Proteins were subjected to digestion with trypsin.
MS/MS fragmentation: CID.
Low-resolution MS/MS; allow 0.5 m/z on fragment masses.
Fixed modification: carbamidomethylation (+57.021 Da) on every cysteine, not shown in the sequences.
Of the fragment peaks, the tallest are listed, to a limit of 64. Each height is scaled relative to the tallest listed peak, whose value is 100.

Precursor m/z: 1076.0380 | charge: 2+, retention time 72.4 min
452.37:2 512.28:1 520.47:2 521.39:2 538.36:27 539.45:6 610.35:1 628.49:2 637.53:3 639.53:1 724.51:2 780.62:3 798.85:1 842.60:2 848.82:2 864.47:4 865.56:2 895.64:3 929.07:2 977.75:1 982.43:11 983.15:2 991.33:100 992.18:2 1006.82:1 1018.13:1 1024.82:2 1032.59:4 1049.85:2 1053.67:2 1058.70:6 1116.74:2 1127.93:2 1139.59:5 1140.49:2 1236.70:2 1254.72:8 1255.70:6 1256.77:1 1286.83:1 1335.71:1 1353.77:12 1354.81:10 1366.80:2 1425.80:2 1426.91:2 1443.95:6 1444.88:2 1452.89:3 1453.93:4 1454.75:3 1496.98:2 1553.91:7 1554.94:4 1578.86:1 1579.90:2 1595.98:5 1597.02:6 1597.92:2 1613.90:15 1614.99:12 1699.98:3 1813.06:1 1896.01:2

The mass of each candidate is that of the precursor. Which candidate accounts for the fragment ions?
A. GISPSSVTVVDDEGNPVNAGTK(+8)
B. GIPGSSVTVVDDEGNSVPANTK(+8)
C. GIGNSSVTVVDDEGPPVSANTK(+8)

It's B: GIPGSSVTVVDDEGNSVPANTK(+8). Tally of matched b and y ions: 6 for A, 16 for B and 3 for C.

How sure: confident
Ions assigned:
ion	m/z
y5	538.36
y6	637.53
y7	724.51
y9	895.64
y11	1139.59
y12	1254.72
y13	1353.77
y14	1452.89
y15	1553.91
y20(2+)	991.33
b17	1613.90
b20	1896.01
y20-18(2+)	982.43
b9-18	780.62
b17-18	1595.98
y5+i	539.45
y11+i	1140.49
y12+i	1255.70
y13+i	1354.81
y15+i	1554.94
b17+i	1614.99